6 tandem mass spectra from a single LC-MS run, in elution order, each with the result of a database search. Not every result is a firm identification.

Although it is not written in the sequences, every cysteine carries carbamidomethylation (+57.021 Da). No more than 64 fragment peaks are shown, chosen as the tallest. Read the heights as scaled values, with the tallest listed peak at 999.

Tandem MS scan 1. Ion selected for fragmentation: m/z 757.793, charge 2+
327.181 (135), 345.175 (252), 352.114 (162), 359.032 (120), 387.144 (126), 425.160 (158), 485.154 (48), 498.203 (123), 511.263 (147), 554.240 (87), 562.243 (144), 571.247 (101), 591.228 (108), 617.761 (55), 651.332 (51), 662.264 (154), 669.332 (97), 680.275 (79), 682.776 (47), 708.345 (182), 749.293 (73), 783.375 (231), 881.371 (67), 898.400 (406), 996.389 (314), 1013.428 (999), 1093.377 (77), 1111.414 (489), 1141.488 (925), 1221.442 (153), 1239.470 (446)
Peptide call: SRT[Phospho]PSASNDDQQE (75%); S[Phospho]RTPSASNDDQQE (25%)
These differ only in where the modification sits.
Protein's organism: Homo sapiens | Neutral mass: 1513.571 Da
Annotation under the best match: 327.18 (b3-H3PO4); 425.16 (b3); 511.26 (b5-H3PO4); 571.25 (b11-H3PO4^2); 591.23 (b5-H2O); 662.26 (b6-H2O); 669.33 (b7-H3PO4); 680.28 (b6); 749.29 (p-NH3^2); 783.38 (b8-H3PO4); 881.37 (b8); 898.40 (b9-H3PO4); 996.39 (b9); 1013.43 (b10-H3PO4); 1111.41 (b10); 1141.49 (b11-H3PO4); 1221.44 (b11-H2O); 1239.47 (b11)

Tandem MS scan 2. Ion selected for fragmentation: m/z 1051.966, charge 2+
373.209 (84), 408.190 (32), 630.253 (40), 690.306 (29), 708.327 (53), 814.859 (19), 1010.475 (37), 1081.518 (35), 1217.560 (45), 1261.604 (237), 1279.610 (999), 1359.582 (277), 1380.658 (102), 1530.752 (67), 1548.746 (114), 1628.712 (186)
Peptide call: SNVSS[Phospho]PATPTASSSSSTTPTR (40%); SNVSSPAT[Phospho]PTASSSSSTTPTR (15%); S[Phospho]NVSSPATPTASSSSSTTPTR (15%); SNVS[Phospho]SPATPTASSSSSTTPTR (10%)
These differ only in where the modification sits.
Neutral mass: 2101.917 Da
Annotation under the best match: 1010.48 (y10); 1081.52 (y11); 1261.60 (y13-H2O); 1279.61 (y13); 1380.66 (y14); 1548.75 (y16)

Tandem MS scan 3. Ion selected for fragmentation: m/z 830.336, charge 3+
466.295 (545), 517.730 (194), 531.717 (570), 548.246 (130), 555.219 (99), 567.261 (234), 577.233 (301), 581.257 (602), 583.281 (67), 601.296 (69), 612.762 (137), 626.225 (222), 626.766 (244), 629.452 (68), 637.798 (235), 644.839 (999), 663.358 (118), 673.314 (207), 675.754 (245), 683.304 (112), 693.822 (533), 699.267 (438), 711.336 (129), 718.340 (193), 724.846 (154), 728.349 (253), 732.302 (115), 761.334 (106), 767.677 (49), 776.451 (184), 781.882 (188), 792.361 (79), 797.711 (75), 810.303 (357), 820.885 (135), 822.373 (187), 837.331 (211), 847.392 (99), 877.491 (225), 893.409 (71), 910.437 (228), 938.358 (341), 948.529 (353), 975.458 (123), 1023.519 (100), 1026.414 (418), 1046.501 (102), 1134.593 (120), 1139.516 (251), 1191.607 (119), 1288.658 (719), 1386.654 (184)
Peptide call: [Gln->pyro-Glu]-QESCS[Phospho]PHHPQVLAQQGSGSS[Phospho]PK (35%); [Gln->pyro-Glu]-QESCS[Phospho]PHHPQVLAQQGSGS[Phospho]SPK (10%); [Gln->pyro-Glu]-QES[Phospho]CSPHHPQVLAQQGSGSS[Phospho]PK (5%)
These differ only in where the modification sits.
Neutral mass: 2487.986 Da
Annotation under the best match: 555.22 (y5); 577.23 (b10-H3PO4^2); 601.30 (y7-H3PO4); 626.23 (b10^2); 626.77 (b11-H3PO4^2); 675.75 (b11^2); 683.30 (b12-H3PO4^2); 699.27 (y7); 732.30 (b12^2); 792.36 (y15-NH3^2); 810.30 (y8-NH3); 938.36 (y9-NH3); 1026.41 (y10); 1139.52 (y11)

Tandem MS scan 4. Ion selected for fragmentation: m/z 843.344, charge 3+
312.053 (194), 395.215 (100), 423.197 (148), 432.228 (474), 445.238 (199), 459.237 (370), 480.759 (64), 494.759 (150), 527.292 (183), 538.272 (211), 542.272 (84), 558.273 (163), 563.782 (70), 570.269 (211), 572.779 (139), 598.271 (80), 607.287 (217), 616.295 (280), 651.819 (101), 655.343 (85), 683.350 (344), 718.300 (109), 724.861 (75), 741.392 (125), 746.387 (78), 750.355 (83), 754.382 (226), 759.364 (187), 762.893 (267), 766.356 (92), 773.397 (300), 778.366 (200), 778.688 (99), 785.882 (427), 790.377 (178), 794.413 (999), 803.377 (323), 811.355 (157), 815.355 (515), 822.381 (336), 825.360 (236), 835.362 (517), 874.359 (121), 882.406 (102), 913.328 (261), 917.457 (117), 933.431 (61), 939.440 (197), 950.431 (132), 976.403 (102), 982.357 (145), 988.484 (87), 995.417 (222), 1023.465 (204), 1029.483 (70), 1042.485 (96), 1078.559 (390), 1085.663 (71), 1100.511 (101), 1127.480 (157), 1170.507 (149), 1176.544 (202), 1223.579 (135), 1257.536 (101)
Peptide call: DGLHFLPHASS[Phospho]SAQSPCGS[Phospho]PGMK (45%); DGLHFLPHASSSAQS[Phospho]PCGS[Phospho]PGMK (35%); DGLHFLPHASSS[Phospho]AQSPCGS[Phospho]PGMK (15%)
These differ only in where the modification sits.
Protein's organism: Homo sapiens | Neutral mass: 2527.010 Da
Annotation under the best match: 423.20 (b4); 432.23 (y4); 459.24 (b8^2); 494.76 (b9^2); 538.27 (b10^2); 542.27 (a5); 558.27 (y6-H3PO4); 570.27 (b5); 572.78 (b11-H3PO4^2); 616.30 (b12-H3PO4^2); 651.82 (b13-H3PO4^2); 683.35 (b6); 718.30 (y7-H3PO4); 759.36 (b15-H3PO4^2); 815.36 (y8-H3PO4); 874.36 (y17-H3PO4^2); 913.33 (y8); 917.46 (b8); 982.36 (y9-H2O); 988.48 (b9)

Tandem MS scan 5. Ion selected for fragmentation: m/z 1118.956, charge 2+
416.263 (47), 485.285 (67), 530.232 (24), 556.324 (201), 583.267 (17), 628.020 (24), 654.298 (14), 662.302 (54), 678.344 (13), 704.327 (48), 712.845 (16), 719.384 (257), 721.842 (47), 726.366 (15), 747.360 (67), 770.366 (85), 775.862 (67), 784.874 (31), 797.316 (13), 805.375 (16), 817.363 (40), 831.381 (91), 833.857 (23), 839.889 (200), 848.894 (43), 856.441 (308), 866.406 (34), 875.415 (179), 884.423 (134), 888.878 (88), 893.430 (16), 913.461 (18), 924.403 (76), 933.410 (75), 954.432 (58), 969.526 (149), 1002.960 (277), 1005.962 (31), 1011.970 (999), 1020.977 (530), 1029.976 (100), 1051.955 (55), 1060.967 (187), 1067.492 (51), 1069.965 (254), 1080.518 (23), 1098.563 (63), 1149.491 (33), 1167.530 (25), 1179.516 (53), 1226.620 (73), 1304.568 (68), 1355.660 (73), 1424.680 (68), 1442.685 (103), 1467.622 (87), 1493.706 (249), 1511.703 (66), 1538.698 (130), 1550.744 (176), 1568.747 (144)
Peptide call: SWAQGS[Phospho]SEQELHYAS[Phospho]LQR (55%); SWAQGSS[Phospho]EQELHYAS[Phospho]LQR (35%); S[Phospho]WAQGSSEQELHYAS[Phospho]LQR (10%)
These differ only in where the modification sits.
Protein's organism: Homo sapiens | Neutral mass: 2235.897 Da
Annotation under the best match: 416.26 (y3); 485.29 (y4-H3PO4); 530.23 (b5); 556.32 (y5-H3PO4); 583.27 (y4); 654.30 (y5); 678.34 (y11-H3PO4^2); 719.38 (y6-H3PO4); 721.84 (y12-H3PO4^2); 817.36 (y6); 833.86 (y14-H3PO4^2); 856.44 (y7-H3PO4); 933.41 (y16-H3PO4^2); 954.43 (y7); 969.53 (y8-H3PO4); 1067.49 (y8); 1069.97 (p-H3PO4^2); 1098.56 (y9-H3PO4); 1179.52 (y9-NH3); 1226.62 (y10-H3PO4); 1355.66 (y11-H3PO4); 1442.69 (y12-H3PO4)

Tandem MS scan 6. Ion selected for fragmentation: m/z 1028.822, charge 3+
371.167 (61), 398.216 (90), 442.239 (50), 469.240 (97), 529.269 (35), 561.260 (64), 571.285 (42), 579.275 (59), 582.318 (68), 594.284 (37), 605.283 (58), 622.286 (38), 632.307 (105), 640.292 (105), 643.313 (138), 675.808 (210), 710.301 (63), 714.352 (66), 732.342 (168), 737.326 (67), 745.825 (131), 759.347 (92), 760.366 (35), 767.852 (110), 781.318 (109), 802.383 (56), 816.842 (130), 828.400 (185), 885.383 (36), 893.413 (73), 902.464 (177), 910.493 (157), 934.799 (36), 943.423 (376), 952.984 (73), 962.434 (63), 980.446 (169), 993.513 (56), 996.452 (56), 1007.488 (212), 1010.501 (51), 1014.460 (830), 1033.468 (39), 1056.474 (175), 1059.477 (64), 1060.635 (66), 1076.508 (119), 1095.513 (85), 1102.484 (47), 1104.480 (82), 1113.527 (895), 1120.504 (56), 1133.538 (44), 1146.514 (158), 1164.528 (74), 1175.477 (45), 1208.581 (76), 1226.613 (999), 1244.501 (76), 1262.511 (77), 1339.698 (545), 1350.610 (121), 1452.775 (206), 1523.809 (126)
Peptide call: TTPPEAAQNGQS[Phospho]PMAALILVADNAGGSHASK (55%); TT[Phospho]PPEAAQNGQSPMAALILVADNAGGSHASK (35%); T[Phospho]TPPEAAQNGQSPMAALILVADNAGGSHASK (10%)
These differ only in where the modification sits.
Protein's organism: Homo sapiens | Neutral mass: 3083.444 Da
Annotation under the best match: 371.17 (internal-AQNG); 442.24 (y4); 529.27 (y5); 579.28 (b6-H2O); 594.28 (internal-PPEAAQ); 643.31 (y7); 714.35 (y8); 828.40 (y9); 893.41 (b9-NH3); 943.42 (y10); 996.45 (y11-H2O); 1010.50 (y21-H3PO4^2); 1014.46 (y11); 1095.51 (b11); 1113.53 (y12); 1164.53 (b12-H3PO4); 1208.58 (y13-H2O); 1226.61 (y13); 1244.50 (b12-H2O); 1262.51 (b12); 1339.70 (y14); 1452.78 (y15); 1523.81 (y16)

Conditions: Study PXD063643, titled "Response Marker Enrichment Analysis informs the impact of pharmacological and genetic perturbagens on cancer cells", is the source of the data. Sample species: Homo sapiens. Conditions of this sample: strain: P31/FUJ; material: acute myeloid leukaemia cell line cells; health: acute myeloid leukaemia; treatment: cytarabine; dose: 2 µM; time: 2 h; extract: phosphopeptide enrichment (TiO2). Proteins were digested with trypsin. What were the spectra measured on? Q Exactive.